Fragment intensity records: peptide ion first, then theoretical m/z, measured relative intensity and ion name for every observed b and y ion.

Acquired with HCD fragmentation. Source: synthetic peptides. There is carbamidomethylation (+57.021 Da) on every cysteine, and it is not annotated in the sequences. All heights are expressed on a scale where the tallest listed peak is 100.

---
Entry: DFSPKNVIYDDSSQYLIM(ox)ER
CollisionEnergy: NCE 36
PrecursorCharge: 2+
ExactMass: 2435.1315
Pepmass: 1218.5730
mzs: [175.12, 263.10, 304.16, 350.13, 451.20, 564.28, 575.28, 677.37, 689.33, 788.39, 840.43, 901.48, 1055.52, 1142.55, 1257.58, 1372.60, 1535.67, 1648.75, 1747.82]
intensities: [100, 76, 42, 45, 42, 26, 18, 26, 79, 61, 18, 16, 18, 39, 50, 29, 63, 39, 16]
annotation: ["y(1)", "b(2)", "y(2)", "b(3)", "y(3)", "y(4)", "b(5)", "y(5)", "b(6)", "b(7)", "y(6)", "b(8)", "y(8)", "y(9)", "y(10)", "y(11)", "y(12)", "y(13)", "y(14)"]

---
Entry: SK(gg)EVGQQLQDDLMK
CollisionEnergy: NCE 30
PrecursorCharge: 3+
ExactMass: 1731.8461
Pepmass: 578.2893
mzs: [147.11, 278.15, 308.16, 330.18, 372.19, 391.24, 431.72, 436.22, 459.22, 492.76, 506.26, 558.29, 615.31, 621.29, 743.37, 749.35, 862.43, 871.43, 984.51, 990.49]
intensities: [27, 19, 6, 17, 37, 13, 8, 13, 27, 4, 16, 46, 31, 57, 35, 100, 83, 40, 5, 18]
annotation: ["y(1)", "y(2)", "b(5)(2+)", "b(2)", "b(6)(2+)", "y(3)", "y(7)(2+)", "b(7)(2+)", "b(3)", "b(8)(2+)", "y(4)", "b(4)", "b(5)", "y(5)", "b(6)", "y(6)", "y(7)", "b(7)", "b(8)", "y(8)"]

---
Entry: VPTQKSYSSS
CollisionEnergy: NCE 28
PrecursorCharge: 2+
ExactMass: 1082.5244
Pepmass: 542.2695
mzs: [106.05, 193.08, 197.13, 280.11, 298.18, 426.23, 444.21, 489.75, 492.74, 554.33, 658.30, 786.36, 804.43, 887.41, 891.46, 978.49, 984.46]
intensities: [2, 7, 8, 2, 1, 1, 4, 3, 100, 1, 4, 5, 2, 13, 4, 1, 6]
annotation: ["y(1)", "y(2)", "b(2)", "y(3)", "b(3)", "b(4)", "y(8)(2+)", "b(9)(2+)", "y(9)(2+)", "b(5)", "y(6)", "y(7)", "b(7)", "y(8)", "b(8)", "b(9)", "y(9)"]

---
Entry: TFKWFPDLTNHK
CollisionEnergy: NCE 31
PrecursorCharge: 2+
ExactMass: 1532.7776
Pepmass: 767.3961
mzs: [147.11, 249.12, 284.17, 377.22, 398.21, 412.72, 499.26, 563.30, 579.29, 612.35, 643.34, 694.34, 710.37, 716.87, 727.37, 807.42, 824.43, 922.45, 971.49, 1157.57, 1250.62, 1285.67]
intensities: [8, 13, 12, 18, 12, 2, 11, 49, 3, 23, 18, 3, 27, 3, 9, 22, 100, 2, 61, 51, 2, 9]
annotation: ["y(1)", "b(2)", "y(2)", "b(3)", "y(3)", "y(7)(2+)", "y(4)", "b(4)", "y(9)(2+)", "y(5)", "y(10)(2+)", "b(11)(2+)", "b(5)", "y(11)(2+)", "y(6)", "b(6)", "y(7)", "b(7)", "y(8)", "y(9)", "b(10)", "y(10)"]

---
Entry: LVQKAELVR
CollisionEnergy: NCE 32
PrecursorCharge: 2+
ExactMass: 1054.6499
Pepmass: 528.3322
mzs: [175.12, 213.16, 274.19, 294.18, 341.22, 358.23, 387.27, 422.26, 471.79, 516.31, 540.35, 587.35, 715.45, 843.50, 942.57]
intensities: [19, 27, 2, 2, 10, 8, 13, 21, 34, 20, 3, 77, 83, 100, 6]
annotation: ["y(1)", "b(2)", "y(2)", "y(5)(2+)", "b(3)", "y(6)(2+)", "y(3)", "y(7)(2+)", "y(8)(2+)", "y(4)", "b(5)", "y(5)", "y(6)", "y(7)", "y(8)"]

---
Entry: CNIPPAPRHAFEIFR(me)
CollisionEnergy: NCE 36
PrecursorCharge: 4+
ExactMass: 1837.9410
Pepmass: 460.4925
mzs: [189.13, 275.08, 336.20, 388.16, 449.29, 452.25, 453.73, 484.60, 485.22, 560.31, 578.33, 593.83, 629.35, 677.87, 725.40, 726.40, 796.44, 906.46, 933.49]
intensities: [30, 38, 19, 14, 18, 8, 6, 8, 5, 3, 20, 46, 24, 100, 8, 21, 6, 4, 9]
annotation: ["y(1)", "b(2)", "y(2)", "b(3)", "y(3)", "y(11)(3+)", "b(8)(2+)", "y(12)(3+)", "b(4)", "y(14)(3+)", "y(4)", "y(9)(2+)", "y(10)(2+)", "y(11)(2+)", "y(5)", "y(12)(2+)", "y(6)", "b(8)", "y(7)"]